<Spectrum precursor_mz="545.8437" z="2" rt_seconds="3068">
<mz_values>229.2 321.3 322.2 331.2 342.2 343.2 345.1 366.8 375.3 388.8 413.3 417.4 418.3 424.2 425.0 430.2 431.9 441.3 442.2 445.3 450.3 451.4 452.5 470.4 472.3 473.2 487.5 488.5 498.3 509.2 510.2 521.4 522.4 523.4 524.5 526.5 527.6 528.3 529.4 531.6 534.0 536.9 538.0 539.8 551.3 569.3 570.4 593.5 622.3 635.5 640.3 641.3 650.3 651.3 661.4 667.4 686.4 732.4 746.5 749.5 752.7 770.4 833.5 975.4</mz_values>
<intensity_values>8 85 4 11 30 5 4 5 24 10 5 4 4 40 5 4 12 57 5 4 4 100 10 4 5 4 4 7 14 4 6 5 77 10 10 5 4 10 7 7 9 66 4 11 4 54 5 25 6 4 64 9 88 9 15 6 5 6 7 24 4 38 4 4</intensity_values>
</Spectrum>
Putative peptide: DLLVGAAK(tmtpro)
Confidence: confident, 99%
Monoisotopic mass: 1089.6718 Da
Precursor error: +0.9 ppm
Intensity explained: 65%
Protein: Chromodomain-helicase-DNA-binding protein 7 (CHD7, Q9P2D1)
Position in protein: 2099-2106
Annotated peaks: [(451.4, "y1"), (522.4, "y2"), (593.5, "y3"), (650.3, "y4"), (749.5, "y5"), (375.3, "y5(2+)"), (431.9, "y6(2+)"), (229.2, "b2"), (342.2, "b3"), (441.3, "b4"), (498.3, "b5"), (569.3, "b6"), (640.3, "b7"), (732.4, "y5-17"), (551.3, "b6-18"), (622.3, "b7-18"), (413.3, "a4"), (536.9, "p-18(2+)"), (442.2, "b4 iso1"), (452.5, "y1 iso1"), (523.4, "y2 iso1"), (570.4, "b6 iso1"), (641.3, "b7 iso1"), (651.3, "y4 iso1")]

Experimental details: Origin (species): Homo sapiens. Conditions of this sample: strain: neuroblastoma cell line expressing inducible ALK-BirA*; material: cells; extract: streptavidin pull-down of biotinylated proteins. Proteolysis was carried out with trypsin. How were the spectra acquired? On Orbitrap Fusion Lumos, using CID. MS2 resolution: low (0.5 m/z tolerance).